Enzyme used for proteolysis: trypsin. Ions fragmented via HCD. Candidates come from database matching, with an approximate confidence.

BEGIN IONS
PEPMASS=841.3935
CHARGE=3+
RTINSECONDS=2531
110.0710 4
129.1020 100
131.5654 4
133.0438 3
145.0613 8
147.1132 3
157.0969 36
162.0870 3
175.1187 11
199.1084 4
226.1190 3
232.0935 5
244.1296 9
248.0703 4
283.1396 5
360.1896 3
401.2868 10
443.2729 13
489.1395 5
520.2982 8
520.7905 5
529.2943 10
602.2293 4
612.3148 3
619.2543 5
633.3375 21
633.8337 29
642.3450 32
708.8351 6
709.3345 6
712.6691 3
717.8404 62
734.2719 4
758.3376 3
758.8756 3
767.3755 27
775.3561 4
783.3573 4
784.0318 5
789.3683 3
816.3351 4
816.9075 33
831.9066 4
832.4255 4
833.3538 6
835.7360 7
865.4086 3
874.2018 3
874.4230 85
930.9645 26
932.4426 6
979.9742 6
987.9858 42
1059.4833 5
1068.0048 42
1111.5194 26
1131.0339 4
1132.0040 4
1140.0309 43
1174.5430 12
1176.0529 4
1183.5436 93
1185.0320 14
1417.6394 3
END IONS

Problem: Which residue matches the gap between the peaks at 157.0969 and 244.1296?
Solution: A gap of 87.0327 fits serine (S), residue mass 87.0320.

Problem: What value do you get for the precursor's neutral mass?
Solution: 2521.159 Da, from (m/z − 1.00728) × 3.

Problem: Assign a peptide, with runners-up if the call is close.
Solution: GVSGSC[Carbamidomethyl]NIDVVC[Trioxidation]PEGDGRRDIIR [fairly high]

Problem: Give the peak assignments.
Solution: 129.1020 -> a2 | 133.0438 -> imm C(cam) | 145.0613 -> int SG | 157.0969 -> b2 | 175.1187 -> y1 | 226.1190 -> b3-H2O | 232.0935 -> int SGS | 244.1296 -> b3 | 248.0703 -> int SC[Carbamidomethyl] | 283.1396 -> b4-H2O | 401.2868 -> y3 | 443.2729 -> y7(2+) | 529.2943 -> y9(2+) | 633.3375 -> y11-H2O(2+) | 633.8337 -> y11-NH3(2+) | 642.3450 -> y11(2+) | 708.8351 -> y12-H2O(2+) | 709.3345 -> y12-NH3(2+) | 717.8404 -> y12(2+) | 767.3755 -> y13(2+) | 789.3683 -> y21(3+) | 816.9075 -> y14(2+) | 874.4230 -> y15(2+) | 930.9645 -> y16(2+) | 987.9858 -> y17(2+) | 1059.4833 -> y18-NH3(2+) | 1068.0048 -> y18(2+) | 1111.5194 -> y19(2+) | 1140.0309 -> y20(2+) | 1174.5430 -> b22(2+) | 1183.5436 -> y21(2+) | 1417.6394 -> y12-NH3